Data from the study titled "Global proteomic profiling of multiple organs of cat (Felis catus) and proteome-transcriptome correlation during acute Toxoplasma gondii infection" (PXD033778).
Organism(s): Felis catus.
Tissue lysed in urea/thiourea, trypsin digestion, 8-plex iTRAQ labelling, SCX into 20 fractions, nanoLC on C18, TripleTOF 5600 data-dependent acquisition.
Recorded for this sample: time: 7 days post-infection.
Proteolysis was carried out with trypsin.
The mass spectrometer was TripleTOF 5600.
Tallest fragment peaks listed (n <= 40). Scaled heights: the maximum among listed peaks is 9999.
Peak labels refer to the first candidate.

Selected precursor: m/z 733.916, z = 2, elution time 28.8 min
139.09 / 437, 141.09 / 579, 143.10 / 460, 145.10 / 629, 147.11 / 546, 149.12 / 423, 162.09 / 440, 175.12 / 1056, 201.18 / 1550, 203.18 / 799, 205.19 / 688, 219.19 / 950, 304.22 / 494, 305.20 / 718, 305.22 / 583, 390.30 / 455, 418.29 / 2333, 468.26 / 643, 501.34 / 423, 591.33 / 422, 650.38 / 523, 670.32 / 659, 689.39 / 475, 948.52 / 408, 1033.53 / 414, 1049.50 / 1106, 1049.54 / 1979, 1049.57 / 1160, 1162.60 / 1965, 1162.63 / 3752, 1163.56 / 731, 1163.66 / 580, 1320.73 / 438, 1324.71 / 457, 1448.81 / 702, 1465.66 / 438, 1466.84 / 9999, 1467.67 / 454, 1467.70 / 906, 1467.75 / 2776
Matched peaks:
m/z 175.12: y1
m/z 390.30: a1
m/z 418.29: b1
m/z 501.34: b2-18
m/z 650.38: b3
m/z 689.39: y6
m/z 1049.54: y9
Best candidate: (itraq8)-LTMQVSSLQR (prob. 0.90)
Mods: an iTRAQ 8-plex tag on the N-terminus
Elemental formula: C55[13C]7H111N18[15N]O19S
Backbone bonds with an ion: 4 of 9
Organism: Felis catus